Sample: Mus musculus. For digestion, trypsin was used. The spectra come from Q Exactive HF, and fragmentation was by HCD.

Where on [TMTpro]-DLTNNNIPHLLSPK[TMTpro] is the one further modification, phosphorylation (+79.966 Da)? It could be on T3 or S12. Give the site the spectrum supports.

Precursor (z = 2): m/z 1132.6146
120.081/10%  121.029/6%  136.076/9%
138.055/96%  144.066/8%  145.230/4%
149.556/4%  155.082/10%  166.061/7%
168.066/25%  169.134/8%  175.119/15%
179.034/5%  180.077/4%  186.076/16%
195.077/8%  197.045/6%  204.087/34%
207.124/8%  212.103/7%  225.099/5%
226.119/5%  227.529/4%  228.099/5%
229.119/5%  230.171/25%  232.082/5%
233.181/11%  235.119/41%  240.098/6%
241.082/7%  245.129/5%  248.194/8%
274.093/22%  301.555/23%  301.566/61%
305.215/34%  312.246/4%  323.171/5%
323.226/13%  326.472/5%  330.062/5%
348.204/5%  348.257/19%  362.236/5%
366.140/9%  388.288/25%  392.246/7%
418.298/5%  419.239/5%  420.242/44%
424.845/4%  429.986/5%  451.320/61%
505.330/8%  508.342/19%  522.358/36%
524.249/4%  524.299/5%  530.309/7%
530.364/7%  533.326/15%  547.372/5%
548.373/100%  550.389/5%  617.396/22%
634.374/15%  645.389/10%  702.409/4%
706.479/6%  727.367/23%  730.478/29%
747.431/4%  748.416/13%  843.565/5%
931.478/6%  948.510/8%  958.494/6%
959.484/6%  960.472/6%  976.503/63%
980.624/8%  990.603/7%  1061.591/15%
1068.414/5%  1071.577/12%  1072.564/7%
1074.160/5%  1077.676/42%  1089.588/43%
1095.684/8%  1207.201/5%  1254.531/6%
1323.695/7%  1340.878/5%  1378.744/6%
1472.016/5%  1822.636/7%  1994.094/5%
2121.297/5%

What is seen for b3 at 634.374, b6 at 976.503 and b7 at 1089.588 fits S12 and does not fit T3. The site is S12, that is, [TMTpro]-DLTNNNIPHLLS[Phospho]PK[TMTpro].

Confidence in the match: very likely
Explained peaks:
whole tag 305.215
IPH internal 348.204
a1 392.246
b1 420.242
y1 451.320
a2 505.330
y2-H2O 530.364
b2 533.326
y2 548.373
y3-H3PO4 617.396
b3 634.374
y4-H3PO4 730.478
b4 748.416
y5-H3PO4 843.565
a6 948.510
b6-H2O 958.494
b6-NH3 959.484
b6 976.503
y6-H3PO4 980.624
a7 1061.591
b7-H2O 1071.577
b7-NH3 1072.564
y7-H3PO4 1077.676
b7 1089.588
b9 1323.695